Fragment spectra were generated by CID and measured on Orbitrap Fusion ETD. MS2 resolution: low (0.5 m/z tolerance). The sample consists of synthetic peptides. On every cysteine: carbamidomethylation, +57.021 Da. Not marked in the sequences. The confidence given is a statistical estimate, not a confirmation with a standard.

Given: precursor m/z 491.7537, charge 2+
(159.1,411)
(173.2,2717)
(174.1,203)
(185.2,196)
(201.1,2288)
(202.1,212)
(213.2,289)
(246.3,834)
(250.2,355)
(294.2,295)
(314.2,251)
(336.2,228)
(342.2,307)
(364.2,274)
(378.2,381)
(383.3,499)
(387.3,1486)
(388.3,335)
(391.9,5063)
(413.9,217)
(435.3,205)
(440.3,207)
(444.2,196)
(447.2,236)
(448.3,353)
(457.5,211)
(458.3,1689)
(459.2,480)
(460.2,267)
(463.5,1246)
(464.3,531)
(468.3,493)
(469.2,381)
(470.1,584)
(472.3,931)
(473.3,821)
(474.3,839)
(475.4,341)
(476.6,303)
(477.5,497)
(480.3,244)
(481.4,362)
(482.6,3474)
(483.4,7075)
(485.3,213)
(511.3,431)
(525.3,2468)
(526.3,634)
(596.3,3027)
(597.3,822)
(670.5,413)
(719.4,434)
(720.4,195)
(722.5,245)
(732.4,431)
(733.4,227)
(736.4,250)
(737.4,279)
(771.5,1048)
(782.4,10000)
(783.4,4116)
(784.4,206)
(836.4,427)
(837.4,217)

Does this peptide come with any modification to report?
Nope.

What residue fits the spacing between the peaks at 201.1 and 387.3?
Peak-to-peak difference 186.2; matches tryptophan (W), residue mass 186.1.

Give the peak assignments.
159.1 → imm. W
173.2 → a2
201.1 → b2
364.2 → y3-17
387.3 → b3
388.3 → b3+i
391.9 → y7(2+)
440.3 → b4-18
458.3 → b4
459.2 → b4+i
468.3 → y4
482.6 → precursor-18(2+)
525.3 → y5
526.3 → y5+i
596.3 → y6
597.3 → y6+i
782.4 → y7
783.4 → y7+i
836.4 → b8
837.4 → b8+i

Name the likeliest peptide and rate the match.
SLWAGSAYK - almost certain, 99%